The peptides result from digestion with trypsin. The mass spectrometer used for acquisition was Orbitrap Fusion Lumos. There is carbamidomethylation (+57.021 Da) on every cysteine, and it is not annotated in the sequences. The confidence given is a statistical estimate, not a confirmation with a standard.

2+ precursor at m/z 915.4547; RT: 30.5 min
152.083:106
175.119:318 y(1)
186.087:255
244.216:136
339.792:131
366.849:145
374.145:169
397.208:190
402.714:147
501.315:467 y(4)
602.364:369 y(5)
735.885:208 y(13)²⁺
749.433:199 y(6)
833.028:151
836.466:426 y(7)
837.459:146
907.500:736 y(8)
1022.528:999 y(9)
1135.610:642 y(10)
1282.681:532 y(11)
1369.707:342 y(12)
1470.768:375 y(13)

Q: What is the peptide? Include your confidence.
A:
  AGSGSTSFIDASFTPTKR: firm, 99%

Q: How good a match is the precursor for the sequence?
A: Theoretical m/z = 915.4550, thus error = -0.4 ppm.

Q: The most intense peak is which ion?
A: The identity of the m/z 1022.528 peak is y(9): the last 9 residues (DASFTPTKR), charge 1+.

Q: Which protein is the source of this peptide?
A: Uncharacterized protein (Fjoh_0601, A5FMD1), residues 260 to 277.